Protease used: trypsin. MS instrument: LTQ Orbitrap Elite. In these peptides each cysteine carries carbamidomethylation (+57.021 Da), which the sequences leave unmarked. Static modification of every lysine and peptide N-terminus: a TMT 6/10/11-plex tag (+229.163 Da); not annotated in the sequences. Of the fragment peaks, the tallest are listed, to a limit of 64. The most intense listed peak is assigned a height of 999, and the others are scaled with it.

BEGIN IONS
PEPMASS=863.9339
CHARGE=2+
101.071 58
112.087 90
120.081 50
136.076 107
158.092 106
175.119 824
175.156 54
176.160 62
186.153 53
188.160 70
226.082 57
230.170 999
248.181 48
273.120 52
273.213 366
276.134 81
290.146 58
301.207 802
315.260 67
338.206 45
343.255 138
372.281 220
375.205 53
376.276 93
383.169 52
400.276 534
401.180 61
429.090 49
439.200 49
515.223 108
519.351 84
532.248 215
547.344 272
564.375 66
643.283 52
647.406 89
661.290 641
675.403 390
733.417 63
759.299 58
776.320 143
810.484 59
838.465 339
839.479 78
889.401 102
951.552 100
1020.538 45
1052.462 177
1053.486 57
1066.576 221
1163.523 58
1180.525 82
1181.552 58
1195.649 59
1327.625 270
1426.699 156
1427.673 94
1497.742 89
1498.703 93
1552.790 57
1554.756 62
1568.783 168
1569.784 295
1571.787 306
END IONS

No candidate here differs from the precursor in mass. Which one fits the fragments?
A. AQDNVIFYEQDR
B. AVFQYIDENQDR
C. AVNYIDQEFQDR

Pick B, AVFQYIDENQDR. Matches (b and y ions) = 3 for A, 15 for B and 4 for C.

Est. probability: 0.99
Peak identities: tag ion (230.170); y(1) (175.119); b(1) (301.207); y(5) (661.290); b(2) (400.276); b(4) (675.403); a(1) (273.213); b(5) (838.465); b(3) (547.344); b(7) (1066.576); a(2) (372.281); y(4) (532.248); y(8) (1052.462); y(6) (776.320); y(4)-NH3 (515.223); Imm-Y (136.076); y(1)-NH3 (158.092); y(7) (889.401); b(6) (951.552); Imm-R-NH3 (112.087); a(4) (647.406); a(3) (519.351); y(9) (1180.525); internal FQ (276.134); y(3)-NH3 (401.180); y(2) (290.146); Imm-Q (101.071); internal VFQ (375.205); y(5)-H2O (643.283); y(2)-NH3 (273.120); Imm-F (120.081); internal FQY (439.200)